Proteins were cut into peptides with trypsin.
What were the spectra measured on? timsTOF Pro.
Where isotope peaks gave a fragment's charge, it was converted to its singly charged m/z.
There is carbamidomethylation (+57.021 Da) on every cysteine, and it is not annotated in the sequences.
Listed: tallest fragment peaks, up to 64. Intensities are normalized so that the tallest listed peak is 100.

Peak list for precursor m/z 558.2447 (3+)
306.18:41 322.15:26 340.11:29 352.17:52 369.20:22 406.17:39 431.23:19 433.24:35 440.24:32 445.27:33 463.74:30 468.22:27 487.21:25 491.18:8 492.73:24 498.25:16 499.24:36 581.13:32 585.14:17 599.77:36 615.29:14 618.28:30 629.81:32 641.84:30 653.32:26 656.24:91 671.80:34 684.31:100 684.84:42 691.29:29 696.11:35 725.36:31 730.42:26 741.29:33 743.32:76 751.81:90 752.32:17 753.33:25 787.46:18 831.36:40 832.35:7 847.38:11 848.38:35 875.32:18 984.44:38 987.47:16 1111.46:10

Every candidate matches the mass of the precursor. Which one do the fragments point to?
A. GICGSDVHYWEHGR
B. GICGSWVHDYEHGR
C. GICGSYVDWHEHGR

The answer is A. Matches (b and y ions) = 9 for A, 5 for B and 5 for C.

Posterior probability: 0.99
Fragment annotation:
684.31 y5
751.81 y12++
352.17 y3-NH3
984.44 y7
599.77 y9++
671.80 y11++
487.21 internal-HYW
492.73 y7++
369.20 y3
498.25 y4
847.38 y6